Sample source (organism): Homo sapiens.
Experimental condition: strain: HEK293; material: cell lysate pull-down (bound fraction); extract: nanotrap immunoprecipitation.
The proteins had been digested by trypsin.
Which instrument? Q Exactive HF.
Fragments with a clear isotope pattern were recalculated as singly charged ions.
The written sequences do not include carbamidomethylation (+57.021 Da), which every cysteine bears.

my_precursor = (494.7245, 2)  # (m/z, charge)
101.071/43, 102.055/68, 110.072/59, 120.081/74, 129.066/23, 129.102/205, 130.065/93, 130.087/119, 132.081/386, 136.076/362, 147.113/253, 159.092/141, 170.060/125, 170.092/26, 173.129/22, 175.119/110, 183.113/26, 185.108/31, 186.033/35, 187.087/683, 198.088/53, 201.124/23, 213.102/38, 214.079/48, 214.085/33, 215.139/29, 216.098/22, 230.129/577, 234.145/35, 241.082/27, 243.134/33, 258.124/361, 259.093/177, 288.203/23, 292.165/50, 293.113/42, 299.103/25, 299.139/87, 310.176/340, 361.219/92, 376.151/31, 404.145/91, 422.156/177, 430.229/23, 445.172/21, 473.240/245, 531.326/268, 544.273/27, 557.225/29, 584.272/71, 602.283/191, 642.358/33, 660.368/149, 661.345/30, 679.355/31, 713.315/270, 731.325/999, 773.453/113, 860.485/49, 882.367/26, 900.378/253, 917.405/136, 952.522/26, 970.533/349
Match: AWEEYYK
ID confidence: high
PTMs: none; Molecular formula: C48H61N9O14; Precursor error: +0.7 ppm; Cleavages seen: 6 of 6; Stretches of unproven order: none
What each peak is: 102.06: imm. E | 129.10: y1-18 | 130.09: y1-17 | 136.08: imm. Y | 147.11: y1 | 159.09: imm. W | 230.13: a2 | 241.08: int(EE-18) | 258.12: b2 | 259.09: int(EE) | 292.17: y2-18 | 293.11: int(EY) | 310.18: y2 | 404.15: int(EEY-18) | 422.16: int(EEY) | 445.17: int(WEE) | 473.24: y3 | 584.27: y4-18 | 602.28: y4 | 713.32: y5-18 | 731.33: y5 | 900.38: y6-17 | 917.41: y6